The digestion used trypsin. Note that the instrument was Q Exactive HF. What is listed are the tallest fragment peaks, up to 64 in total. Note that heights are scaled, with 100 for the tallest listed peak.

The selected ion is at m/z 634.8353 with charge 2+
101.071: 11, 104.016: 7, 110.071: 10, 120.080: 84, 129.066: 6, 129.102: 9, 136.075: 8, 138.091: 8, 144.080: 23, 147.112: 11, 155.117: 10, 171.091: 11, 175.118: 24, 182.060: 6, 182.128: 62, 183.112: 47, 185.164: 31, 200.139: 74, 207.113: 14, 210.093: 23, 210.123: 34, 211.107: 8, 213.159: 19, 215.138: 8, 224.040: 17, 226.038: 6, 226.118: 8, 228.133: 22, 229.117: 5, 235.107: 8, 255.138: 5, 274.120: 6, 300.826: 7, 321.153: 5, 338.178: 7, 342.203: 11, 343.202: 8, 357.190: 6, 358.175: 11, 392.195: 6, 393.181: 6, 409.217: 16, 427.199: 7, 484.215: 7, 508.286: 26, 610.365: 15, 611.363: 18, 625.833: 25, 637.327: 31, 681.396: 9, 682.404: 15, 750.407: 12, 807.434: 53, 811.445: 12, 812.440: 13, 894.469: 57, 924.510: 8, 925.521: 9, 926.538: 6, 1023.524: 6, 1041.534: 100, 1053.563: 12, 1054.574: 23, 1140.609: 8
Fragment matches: 175.118 y1, 338.178 y2, 409.217 y3, 508.286 y4, 637.327 y5, 750.407 y6, 807.434 y7, 894.469 y8, 1041.534 y9, 1140.609 y10, 228.133 b2, 321.153 y2-NH3, 392.195 y3-NH3, 1023.524 y9-H2O, 210.123 b2-H2O, 211.107 b2-NH3, 357.190 b3-H2O, 358.175 b3-NH3, 101.071 a1, 200.139 a2, 625.833 precursor-H2O++, 207.113 FS-CO internal, 229.117 EV internal, 235.107 FS internal, 342.203 LEV internal, 120.080 imm. F, 136.075 imm. Y
Peptide matches:
1. QVFSGLEVAYR (99%)
PTMs: none | Theoretical neutral mass: 1267.6561 Da | Precursor error: -0.0 ppm | Matched intensity: 57% | Backbone bonds with an ion: 10 of 10 | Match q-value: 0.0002 | Neutral mass: 1267.656 Da | Order not fixed by the main ion series: none